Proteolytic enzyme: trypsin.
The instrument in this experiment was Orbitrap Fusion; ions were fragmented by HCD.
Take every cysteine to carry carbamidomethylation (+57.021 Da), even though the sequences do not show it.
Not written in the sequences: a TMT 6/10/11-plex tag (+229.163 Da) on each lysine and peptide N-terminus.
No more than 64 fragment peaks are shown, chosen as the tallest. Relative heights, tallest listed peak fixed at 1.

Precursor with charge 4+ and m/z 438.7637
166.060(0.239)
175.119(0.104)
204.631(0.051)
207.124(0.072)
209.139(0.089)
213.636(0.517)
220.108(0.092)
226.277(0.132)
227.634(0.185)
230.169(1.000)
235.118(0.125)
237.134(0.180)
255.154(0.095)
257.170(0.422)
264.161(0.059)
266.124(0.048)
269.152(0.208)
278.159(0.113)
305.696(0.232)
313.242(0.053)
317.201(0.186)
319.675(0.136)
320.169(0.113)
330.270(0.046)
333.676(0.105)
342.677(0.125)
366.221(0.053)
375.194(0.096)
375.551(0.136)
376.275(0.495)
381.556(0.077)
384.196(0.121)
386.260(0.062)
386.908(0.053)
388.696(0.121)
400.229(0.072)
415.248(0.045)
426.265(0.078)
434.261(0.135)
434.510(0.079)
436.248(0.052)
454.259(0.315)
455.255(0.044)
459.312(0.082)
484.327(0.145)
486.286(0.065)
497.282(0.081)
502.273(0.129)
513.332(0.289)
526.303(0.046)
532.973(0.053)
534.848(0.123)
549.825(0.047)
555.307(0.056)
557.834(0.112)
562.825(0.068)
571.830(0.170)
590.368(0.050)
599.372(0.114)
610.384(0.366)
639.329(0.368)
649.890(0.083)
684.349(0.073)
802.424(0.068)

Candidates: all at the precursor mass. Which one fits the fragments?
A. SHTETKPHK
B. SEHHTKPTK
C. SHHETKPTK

Chosen: A (SHTETKPHK). b and y ions matched: 18 for A, 2 for B and 5 for C.

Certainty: very strong
Peak assignments: 230.169 is cleaved tag, 376.275 is y1, 257.170 is y2++, 610.384 is y3, 454.259 is b2, 513.332 is y2, 305.696 is y3++, 269.152 is b3-H2O++, 317.201 is b1, 227.634 is b2++, 571.830 is b6++, 484.327 is y4++, 434.261 is prec-H2O++++, 342.677 is b4++, 235.118 is int(PH), 534.848 is y5++, 384.196 is b5-H2O++, 599.372 is y6++, 278.159 is b3++, 333.676 is b4-H2O++, 649.890 is y7++, 459.312 is int(TK), 434.510 is prec-NH3++++, 426.265 is a2, 381.556 is b6+++, 684.349 is b4, 207.124 is int(PH-CO), 562.825 is b6-H2O++, 555.307 is b3, 436.248 is b2-H2O, 590.368 is y6-H2O++